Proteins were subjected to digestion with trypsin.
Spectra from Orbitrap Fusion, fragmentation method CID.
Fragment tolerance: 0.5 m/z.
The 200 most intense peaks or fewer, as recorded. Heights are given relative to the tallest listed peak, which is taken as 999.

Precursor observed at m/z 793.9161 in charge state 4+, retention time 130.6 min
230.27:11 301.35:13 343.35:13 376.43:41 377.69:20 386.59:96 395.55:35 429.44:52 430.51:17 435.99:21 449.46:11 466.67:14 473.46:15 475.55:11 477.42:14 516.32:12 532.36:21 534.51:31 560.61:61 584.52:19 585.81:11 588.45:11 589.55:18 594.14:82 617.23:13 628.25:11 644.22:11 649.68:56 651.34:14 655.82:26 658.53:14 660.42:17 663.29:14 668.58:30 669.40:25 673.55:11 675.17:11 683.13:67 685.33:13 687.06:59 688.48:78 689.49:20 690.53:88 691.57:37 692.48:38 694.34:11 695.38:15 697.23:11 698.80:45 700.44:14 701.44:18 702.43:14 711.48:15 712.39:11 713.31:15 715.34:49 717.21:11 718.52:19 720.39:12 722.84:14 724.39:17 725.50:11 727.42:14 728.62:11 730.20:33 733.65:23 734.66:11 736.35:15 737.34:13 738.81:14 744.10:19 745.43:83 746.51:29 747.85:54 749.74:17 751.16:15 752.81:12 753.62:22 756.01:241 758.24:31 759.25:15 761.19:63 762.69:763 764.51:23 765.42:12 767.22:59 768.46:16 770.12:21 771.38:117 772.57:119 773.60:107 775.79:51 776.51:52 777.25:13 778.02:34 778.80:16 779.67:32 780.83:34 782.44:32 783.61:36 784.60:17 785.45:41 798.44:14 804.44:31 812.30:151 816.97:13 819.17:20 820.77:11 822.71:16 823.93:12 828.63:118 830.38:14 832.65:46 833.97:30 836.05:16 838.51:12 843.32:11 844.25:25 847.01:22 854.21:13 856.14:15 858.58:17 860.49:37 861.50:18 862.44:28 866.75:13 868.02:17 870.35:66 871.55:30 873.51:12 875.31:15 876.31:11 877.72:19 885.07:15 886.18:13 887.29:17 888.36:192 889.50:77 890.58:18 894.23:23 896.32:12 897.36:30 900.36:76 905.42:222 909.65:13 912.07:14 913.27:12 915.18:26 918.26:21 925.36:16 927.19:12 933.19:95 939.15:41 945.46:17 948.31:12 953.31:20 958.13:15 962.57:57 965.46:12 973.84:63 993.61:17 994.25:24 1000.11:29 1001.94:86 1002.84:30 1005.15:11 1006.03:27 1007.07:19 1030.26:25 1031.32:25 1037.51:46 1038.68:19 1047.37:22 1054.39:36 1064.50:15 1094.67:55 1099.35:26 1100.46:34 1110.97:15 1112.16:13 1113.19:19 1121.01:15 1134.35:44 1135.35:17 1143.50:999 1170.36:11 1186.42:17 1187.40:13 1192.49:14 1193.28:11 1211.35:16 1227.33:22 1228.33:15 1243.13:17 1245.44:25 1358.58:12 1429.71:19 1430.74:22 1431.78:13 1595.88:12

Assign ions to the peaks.
429.44 → b2
430.51 → b2 M+1
532.36 → a3
594.14 → y10++
688.48 → b4
689.49 → b4 M+1
690.53 → y6
691.57 → y6 M+1
762.69 → y20+++
771.38 → b5-H2O
772.57 → b5-NH3
812.30 → y14++
828.63 → b20+++
832.65 → b13++
888.36 → b6
889.50 → b6 M+1
905.42 → y15++
973.84 → y16++
1001.94 → y17++
1094.67 → y19++
1143.50 → y20++

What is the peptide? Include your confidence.
#1 (tmt)-AQMQTVPNAGHWIHADRPQDFIAAIR (confidence 99%)

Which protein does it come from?
sn-1-specific diacylglycerol lipase ABHD11 (ABHD11, Q8NFV4), residues 277 to 302.

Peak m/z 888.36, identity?
The ion at m/z 888.36 is b6, corresponding to the first 6 residues (AQMQTV), charge 1+.

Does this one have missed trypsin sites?
None were missed.

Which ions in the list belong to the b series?
b2, b4, b6, b13 and b20.